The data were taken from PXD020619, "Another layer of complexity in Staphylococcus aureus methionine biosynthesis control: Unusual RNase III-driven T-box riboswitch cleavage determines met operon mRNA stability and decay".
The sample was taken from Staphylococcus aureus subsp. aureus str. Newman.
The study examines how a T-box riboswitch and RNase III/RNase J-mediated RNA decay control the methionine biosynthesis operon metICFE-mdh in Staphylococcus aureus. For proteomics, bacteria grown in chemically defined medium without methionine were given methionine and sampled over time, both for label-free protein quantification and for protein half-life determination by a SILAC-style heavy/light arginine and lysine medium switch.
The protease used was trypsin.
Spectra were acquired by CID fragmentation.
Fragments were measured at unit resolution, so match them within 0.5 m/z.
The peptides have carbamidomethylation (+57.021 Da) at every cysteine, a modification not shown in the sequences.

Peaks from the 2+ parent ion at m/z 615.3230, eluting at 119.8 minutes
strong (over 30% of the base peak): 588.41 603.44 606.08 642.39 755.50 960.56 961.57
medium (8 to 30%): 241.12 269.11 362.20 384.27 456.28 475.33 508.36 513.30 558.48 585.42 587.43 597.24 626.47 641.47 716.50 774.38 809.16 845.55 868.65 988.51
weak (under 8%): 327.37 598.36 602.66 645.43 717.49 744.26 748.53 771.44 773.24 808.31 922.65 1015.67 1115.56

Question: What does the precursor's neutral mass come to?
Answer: Neutral mass = 2 × (m/z − 1.00728) = 1228.631 Da.

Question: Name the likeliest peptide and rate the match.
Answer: DVFILGEDVGR[Label:13C(6)15N(4)], near certain

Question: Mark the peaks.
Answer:
362.20  b3
456.28  y4
475.33  b4
508.36  y9^2
585.42  y5
588.41  b5
606.08  parent-18^2
642.39  y6
645.43  b6
755.50  y7
774.38  b7
868.65  y8
960.56  a9
988.51  b9
1015.67  y9

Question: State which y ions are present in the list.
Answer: y4, y5, y6, y7, y8 and y9.

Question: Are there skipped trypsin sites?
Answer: There are none.